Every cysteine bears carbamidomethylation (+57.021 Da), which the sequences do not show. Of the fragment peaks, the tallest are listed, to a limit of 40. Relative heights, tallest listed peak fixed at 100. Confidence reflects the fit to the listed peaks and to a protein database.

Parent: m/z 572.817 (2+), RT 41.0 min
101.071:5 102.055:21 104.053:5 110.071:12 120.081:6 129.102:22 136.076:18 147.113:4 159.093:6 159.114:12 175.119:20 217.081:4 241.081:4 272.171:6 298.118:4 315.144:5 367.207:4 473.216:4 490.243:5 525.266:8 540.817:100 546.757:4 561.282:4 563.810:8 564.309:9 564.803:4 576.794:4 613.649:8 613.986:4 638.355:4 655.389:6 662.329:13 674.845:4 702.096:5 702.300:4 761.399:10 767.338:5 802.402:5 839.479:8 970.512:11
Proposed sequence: GGLRVTAPAM(+15.99)R
Estimated confidence: very high
Modified residues: oxidation on M10 | Explained intensity: 51% | Cleavages seen: 5 of 10 | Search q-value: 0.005 | Precursor neutral mass: 1143.619 Da | Order not fixed by the main ion series: G1-R4, P8-M10
Identified fragments: immonium M at 104.05, y1 at 175.12, b4-NH3 at 367.21, y4-NH3 at 473.22, y4 at 490.24, p-CH4SO 2+ at 540.82, y5 at 561.28, p-H2O 2+ at 563.81, p-NH3 2+ at 564.31, b7-NH3 at 638.36, b7 at 655.39, y6 at 662.33, y7 at 761.40, b10 at 970.51

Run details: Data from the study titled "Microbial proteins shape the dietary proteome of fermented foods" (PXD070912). Sample conditions: material: tempeh; extract: SDS lysate, S-Trap tryptic peptides. Peptides were produced with trypsin as the protease. These are HCD spectra acquired on Orbitrap Exploris 480.